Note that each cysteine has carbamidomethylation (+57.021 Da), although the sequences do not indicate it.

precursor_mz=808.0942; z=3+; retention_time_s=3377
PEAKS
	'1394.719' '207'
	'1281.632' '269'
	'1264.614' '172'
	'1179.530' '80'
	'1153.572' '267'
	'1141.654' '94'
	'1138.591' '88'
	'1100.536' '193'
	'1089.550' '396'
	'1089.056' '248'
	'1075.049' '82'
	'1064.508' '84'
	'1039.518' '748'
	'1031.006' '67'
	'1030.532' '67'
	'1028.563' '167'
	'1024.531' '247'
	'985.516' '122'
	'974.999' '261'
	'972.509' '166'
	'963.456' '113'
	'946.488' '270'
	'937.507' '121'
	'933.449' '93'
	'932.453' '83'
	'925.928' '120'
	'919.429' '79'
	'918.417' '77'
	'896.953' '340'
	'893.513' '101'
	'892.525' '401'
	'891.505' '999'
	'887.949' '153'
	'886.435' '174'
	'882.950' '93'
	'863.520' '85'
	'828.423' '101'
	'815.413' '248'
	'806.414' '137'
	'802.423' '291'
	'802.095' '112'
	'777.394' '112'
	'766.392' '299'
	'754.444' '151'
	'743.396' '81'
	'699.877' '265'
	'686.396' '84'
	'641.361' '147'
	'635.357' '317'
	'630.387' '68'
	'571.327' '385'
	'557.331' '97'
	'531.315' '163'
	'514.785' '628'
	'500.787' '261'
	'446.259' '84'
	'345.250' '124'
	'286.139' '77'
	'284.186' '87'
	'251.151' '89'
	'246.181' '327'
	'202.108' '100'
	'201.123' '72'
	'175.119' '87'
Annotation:
| m/z | ion |
|---|---|
| 246.181 | y2 |
| 251.151 | int(LH) |
| 286.139 | int(VGE) |
| 345.250 | y3 |
| 446.259 | b7^2+ |
| 514.785 | b8^2+ |
| 531.315 | y5 |
| 571.327 | b9^2+ |
| 630.387 | y6 |
| 635.357 | b10^2+ |
| 641.361 | b5 |
| 699.877 | b11^2+ |
| 743.396 | b12^2+ |
| 754.444 | b6 |
| 766.392 | y14^2+ |
| 802.095 | precursor-H2O^3+ |
| 802.423 | precursor-NH3^3+ |
| 806.414 | b14-H2O^2+ |
| 815.413 | b14^2+ |
| 882.950 | y16-NH3^2+ |
| 887.949 | b15-H2O^2+ |
| 891.505 | b7 |
| 896.953 | b15^2+ |
| 937.507 | y9 |
| 946.488 | b16^2+ |
| 974.999 | b17^2+ |
| 1024.531 | y10 |
| 1028.563 | b8 |
| 1031.006 | b18-NH3^2+ |
| 1039.518 | b18^2+ |
| 1089.056 | b19^2+ |
| 1089.550 | y19-H2O^2+ |
| 1138.591 | b20^2+ |
| 1141.654 | b9 |
| 1153.572 | y11 |
| 1264.614 | y12-NH3 |
| 1281.632 | y12 |
| 1394.719 | y13 |
Best hit: LLREELHHLQESGSYVGEVVK
Match confidence: confident, 99%
Close rivals: none
Molecular formula: C107H172N30O34 | Monoisotopic mass: 2421.2652 Da | Error: -1.8 ppm | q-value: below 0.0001 | Species: Ectocarpus siliculosus | Residues whose order the peaks leave open: L1-E5, G13-S14

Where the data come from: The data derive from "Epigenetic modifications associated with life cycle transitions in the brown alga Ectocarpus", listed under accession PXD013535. Source organism: Ectocarpus siliculosus. Proteins were subjected to digestion with trypsin. Spectra from Q Exactive HF-X, fragmentation method HCD.